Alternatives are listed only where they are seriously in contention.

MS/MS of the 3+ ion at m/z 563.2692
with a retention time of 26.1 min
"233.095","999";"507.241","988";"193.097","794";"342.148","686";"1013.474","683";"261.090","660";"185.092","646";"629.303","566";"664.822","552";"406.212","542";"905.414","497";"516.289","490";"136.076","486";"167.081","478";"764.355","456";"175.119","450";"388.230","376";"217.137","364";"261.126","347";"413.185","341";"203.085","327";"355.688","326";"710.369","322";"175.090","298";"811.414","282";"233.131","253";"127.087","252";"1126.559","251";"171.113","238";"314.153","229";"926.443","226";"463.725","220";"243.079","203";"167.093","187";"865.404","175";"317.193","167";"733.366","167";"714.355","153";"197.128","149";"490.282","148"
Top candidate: EMVAMLSDTH(+57.02)QAAAR [good, 90%]
Theoretical neutral mass: 1686.7818 Da | Share of listed intensity explained: 65% | Source protein: Soluble lytic murein transglycosylase SdpA (sdpA, A0A0H3C7P1) | Location: 224-238 | Order taken from the database: E1-M2
Labelled peaks: 171.11 int VA, 175.09 int AM-CO, 175.12 y1, 203.09 int AM, 233.10 a2, 243.08 b2-H2O, 261.09 b2, 317.19 y3, 342.15 b3-H2O, 355.69 y6^2, 388.23 y4, 406.21 y7^2, 413.19 b4-H2O, 463.73 y8^2, 507.24 y9^2, 516.29 y5, 629.30 y11^2, 664.82 y12^2, 710.37 y6, 714.36 y13^2, 811.41 y7, 926.44 y8, 1013.47 y9, 1126.56 y10

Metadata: Taxon: Caulobacter vibrioides. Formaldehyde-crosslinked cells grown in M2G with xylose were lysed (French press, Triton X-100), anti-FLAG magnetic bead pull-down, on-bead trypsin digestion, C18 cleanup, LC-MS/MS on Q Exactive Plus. The digesting enzyme was trypsin. MS2 spectra: HCD, acquired on Q Exactive Plus.